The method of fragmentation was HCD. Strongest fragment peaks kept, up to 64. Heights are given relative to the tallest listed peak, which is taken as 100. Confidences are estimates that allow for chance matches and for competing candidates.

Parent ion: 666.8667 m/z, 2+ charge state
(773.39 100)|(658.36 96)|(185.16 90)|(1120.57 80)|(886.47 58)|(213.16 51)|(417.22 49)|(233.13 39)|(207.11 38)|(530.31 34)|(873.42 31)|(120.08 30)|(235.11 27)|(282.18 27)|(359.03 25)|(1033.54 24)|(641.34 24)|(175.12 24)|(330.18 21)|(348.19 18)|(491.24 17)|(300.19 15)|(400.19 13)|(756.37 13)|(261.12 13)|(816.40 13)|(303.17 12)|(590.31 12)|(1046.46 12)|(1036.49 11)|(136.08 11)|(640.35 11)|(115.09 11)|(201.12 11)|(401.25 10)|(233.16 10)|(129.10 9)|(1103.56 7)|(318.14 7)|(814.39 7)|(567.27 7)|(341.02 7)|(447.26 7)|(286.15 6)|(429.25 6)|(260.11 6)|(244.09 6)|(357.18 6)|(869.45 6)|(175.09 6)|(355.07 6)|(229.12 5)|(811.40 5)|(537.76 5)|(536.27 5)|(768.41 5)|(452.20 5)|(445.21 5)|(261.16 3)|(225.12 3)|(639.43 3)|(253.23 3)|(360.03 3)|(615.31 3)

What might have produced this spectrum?
VLSFLDQINQR
Estimated probability: 0.99
Also possible: n/a

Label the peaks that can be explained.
{"immonium F": 120.08, "y1": 175.12, "a2": 185.16, "internal LS": 201.12, "internal SF-CO": 207.11, "b2": 213.16, "internal LD": 229.12, "internal FL-CO": 233.16, "internal SF": 235.11, "internal DQ": 244.09, "internal FL": 261.16, "b3-H2O": 282.18, "y2-NH3": 286.15, "b3": 300.19, "y2": 303.17, "internal LSF-H2O": 330.18, "internal LSF": 348.19, "internal LDQ": 357.18, "y3-NH3": 400.19, "y3": 417.22, "b4-H2O": 429.25, "b4": 447.26, "y4": 530.31, "y5-NH3": 641.34, "y5": 658.36, "y6": 773.39, "y7-NH3": 869.45, "y7": 886.47, "y8": 1033.54, "y9-NH3": 1103.56, "y9": 1120.57}

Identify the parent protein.
Tyrosine-protein phosphatase non-receptor type 6 (PTPN6, P29350), residues 429 to 439.

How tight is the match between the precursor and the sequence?
m/z (calc) = 666.8672; error = -0.7 ppm.

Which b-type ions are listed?
b2, b3 and b4.

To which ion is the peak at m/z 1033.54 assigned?
m/z: 1033.54 | Ion: y8 | Description: the last 8 residues (FLDQINQR), charge 1+